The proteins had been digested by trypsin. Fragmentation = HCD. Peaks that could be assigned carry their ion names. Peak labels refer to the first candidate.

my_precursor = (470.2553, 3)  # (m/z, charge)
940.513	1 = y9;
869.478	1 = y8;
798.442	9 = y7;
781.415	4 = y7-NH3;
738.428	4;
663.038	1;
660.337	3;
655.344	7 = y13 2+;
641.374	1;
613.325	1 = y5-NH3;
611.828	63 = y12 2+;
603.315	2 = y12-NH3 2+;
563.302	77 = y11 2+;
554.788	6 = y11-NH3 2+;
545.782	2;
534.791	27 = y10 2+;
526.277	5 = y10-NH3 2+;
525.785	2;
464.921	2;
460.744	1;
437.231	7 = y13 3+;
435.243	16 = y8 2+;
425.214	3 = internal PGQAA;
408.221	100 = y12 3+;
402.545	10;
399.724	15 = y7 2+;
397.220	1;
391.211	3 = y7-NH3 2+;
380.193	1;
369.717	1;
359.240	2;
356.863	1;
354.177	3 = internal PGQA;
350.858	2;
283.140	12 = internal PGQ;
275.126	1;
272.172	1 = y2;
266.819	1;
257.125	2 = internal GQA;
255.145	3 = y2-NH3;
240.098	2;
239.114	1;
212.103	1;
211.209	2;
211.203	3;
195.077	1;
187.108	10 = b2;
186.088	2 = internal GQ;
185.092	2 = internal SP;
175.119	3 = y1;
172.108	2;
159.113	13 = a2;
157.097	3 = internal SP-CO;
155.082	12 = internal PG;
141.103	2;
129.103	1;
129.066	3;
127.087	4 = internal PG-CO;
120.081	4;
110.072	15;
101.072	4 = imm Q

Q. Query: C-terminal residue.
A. Arginine (R)

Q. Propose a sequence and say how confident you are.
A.
#1 VSPGQAAPAMARPR | 99%